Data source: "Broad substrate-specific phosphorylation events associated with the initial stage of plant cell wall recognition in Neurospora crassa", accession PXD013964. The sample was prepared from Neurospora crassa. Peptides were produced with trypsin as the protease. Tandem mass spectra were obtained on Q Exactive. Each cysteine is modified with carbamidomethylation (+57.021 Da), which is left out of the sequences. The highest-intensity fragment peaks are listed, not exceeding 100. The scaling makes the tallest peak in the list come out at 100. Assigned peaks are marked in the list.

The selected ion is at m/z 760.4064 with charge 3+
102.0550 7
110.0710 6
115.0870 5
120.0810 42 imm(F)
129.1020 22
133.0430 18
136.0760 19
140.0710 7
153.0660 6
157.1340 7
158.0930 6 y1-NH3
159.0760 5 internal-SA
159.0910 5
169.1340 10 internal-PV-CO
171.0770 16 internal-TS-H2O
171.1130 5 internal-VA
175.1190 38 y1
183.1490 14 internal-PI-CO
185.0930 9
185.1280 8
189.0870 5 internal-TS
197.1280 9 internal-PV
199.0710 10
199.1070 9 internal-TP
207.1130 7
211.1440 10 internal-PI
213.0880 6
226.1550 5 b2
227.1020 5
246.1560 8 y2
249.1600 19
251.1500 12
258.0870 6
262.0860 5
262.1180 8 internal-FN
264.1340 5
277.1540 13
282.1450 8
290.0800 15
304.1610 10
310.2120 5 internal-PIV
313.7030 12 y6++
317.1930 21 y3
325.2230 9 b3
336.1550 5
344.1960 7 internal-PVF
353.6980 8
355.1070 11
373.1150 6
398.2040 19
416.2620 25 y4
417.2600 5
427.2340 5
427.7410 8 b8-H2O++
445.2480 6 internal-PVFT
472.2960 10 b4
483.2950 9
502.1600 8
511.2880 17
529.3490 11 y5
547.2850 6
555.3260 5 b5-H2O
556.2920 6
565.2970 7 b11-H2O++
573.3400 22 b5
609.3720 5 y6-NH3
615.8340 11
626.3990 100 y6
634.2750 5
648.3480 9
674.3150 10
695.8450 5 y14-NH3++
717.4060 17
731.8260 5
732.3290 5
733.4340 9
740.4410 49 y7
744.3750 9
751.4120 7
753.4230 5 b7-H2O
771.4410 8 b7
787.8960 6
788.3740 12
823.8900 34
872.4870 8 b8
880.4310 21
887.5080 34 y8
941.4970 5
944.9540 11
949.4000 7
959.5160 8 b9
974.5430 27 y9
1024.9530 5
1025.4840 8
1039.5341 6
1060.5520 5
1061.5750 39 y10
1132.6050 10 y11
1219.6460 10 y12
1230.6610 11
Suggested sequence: KPVFTPTTSTSASSFNPIVAAR
Confidence in the match: secure, 99%
Chemical formula: C102H163N27O32
Theoretical neutral mass: 2278.1957 Da
Precursor error: +0.7 ppm
Backbone bonds with an ion: 19 of 21
Protein: Actin binding protein (NCU10073, Q7S016)
Location: 178-199
Taxon: Neurospora crassa
Order not shown by the fragments: K1-P2, P6-T7